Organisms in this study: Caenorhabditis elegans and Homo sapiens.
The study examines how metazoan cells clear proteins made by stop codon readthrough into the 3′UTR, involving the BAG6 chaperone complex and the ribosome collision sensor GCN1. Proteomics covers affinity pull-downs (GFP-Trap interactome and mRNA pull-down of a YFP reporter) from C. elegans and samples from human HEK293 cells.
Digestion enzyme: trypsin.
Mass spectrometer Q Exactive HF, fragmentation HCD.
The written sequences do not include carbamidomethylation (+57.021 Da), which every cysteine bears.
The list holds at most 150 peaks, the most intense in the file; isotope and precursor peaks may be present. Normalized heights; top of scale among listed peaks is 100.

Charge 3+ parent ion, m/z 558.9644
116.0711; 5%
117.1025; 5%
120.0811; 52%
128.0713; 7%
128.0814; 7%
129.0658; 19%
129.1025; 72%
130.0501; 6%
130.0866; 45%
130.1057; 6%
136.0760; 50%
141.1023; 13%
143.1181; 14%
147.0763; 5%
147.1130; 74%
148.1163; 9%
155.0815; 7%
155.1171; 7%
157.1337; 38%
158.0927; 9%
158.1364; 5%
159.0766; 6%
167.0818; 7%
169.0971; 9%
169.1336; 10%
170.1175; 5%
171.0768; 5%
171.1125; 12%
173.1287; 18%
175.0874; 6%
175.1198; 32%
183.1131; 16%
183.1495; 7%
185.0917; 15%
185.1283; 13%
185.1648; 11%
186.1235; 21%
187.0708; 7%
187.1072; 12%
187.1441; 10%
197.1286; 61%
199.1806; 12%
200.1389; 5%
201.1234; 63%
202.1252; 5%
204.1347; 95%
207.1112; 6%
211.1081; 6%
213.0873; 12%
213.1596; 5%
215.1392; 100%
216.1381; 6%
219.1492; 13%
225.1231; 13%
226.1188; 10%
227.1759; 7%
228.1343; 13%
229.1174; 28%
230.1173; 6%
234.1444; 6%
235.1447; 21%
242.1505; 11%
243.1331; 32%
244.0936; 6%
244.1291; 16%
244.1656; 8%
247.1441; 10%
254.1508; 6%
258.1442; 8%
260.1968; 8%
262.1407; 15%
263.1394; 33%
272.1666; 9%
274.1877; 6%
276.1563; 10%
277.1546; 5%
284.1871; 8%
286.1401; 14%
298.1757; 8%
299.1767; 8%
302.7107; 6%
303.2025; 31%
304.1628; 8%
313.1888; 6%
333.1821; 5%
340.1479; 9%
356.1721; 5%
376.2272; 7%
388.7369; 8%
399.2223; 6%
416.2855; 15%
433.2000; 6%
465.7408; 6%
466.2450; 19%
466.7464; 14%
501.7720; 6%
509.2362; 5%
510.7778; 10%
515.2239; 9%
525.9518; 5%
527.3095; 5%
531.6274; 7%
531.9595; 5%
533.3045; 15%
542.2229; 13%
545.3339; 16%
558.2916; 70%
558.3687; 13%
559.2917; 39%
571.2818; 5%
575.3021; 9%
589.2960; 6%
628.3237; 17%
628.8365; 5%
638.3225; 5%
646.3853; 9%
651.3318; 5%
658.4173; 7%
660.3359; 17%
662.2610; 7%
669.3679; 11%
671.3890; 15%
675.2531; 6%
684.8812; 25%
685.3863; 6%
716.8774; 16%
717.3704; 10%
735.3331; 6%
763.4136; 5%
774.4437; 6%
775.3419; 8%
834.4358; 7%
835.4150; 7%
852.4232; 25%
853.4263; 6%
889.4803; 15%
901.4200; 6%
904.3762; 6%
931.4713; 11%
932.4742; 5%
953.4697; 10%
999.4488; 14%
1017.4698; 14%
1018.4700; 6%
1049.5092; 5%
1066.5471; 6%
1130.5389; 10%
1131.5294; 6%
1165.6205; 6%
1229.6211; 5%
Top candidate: EILNREDM[+15.9949]IELVGK
Posterior probability: 0.99
Modified residues: oxidation on M8 | Chemical formula: C71H123N19O25S | Bonds covered: 9 of 13 | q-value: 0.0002 | From protein: AFG3-like protein spg-7 (spg-7, Q9N3T5) | Location: 719-732 | Neutral mass: 1673.871 Da
Ion assignments: y1-H2O+ (129.1025) | y1-NH3+ (130.0866) | y1-H2O+ isotope (130.1057) | y1+ (147.1130) | y1+ isotope (148.1163) | y2-H2O+ (186.1235) | y2-NH3+ (187.1072) | y2+ (204.1347) | a2+ (215.1392) | b2-H2O+ (225.1231) | b2+ (243.1331) | y3+ (303.2025) | internal-ELVG (399.2223) | y4+ (416.2855) | b8++ (509.2362) | internal-NRED (515.2239) | y5+ (545.3339) | y11-H2O++ (651.3318) | y6+ (658.4173) | y11++ (660.3359) | y12-CH4SO++ (684.8812) | y12-CH4SO++ isotope (685.3863) | y12++ (716.8774) | b7-H2O+ (852.4232) | b7-H2O+ isotope (853.4263) | b8-CH4SO+ (953.4697) | b8-H2O+ (999.4488) | b8+ (1017.4698) | b8+ isotope (1018.4700) | y9+ (1049.5092) | b9-CH4SO+ (1066.5471)